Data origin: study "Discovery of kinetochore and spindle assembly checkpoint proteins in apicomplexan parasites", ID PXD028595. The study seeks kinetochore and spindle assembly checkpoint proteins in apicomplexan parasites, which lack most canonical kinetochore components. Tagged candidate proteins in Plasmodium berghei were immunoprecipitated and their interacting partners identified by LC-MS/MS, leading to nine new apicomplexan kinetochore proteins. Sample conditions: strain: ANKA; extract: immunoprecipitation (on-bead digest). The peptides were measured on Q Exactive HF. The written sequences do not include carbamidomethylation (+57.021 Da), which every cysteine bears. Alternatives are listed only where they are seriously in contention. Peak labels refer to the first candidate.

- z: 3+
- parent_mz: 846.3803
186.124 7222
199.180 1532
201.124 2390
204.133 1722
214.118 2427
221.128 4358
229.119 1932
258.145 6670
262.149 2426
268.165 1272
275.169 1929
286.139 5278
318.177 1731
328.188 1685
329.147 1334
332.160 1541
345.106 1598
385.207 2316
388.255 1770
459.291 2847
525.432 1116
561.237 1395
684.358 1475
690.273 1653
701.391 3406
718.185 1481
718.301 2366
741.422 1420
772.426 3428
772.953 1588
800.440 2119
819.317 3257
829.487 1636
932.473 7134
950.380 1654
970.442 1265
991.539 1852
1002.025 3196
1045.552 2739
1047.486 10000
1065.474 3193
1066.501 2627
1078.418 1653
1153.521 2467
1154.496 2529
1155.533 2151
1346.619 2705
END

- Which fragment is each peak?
  * 275.169 = y2 +QK
* 388.255 = y3 +L
* 459.291 = y4 +A
* 701.391 = y6 +NQ
* 772.426 = y7 +A
* 932.473 = y8 +C
* 1047.486 = y9 +D
* 1346.619 = y12 +DAI
* 214.118 = b2 +NV
* 329.147 = b3 +D
* 561.237 = b5 +MT
* 690.273 = b6 +E
* 819.317 = b7 +E
* 1078.418 = b9 +MQ
* 258.145 = y2-NH3
* 684.358 = y6-NH3
* 1153.521 = y20-H2O++
* 186.124 = a2
* 201.124 = int. ID-CO
* 229.119 = int. ID

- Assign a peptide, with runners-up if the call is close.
  NVDMTEEMQIDAIDCANQALQK (high)

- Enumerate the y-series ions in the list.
  y2, y3, y4, y6, y7, y8, y9 and y12.

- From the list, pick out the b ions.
  b2, b3, b5, b6, b7 and b9.

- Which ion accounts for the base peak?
  The annotation at m/z 1047.486 is y9, which stands for the last 9 residues (DCANQALQK), charge 1+.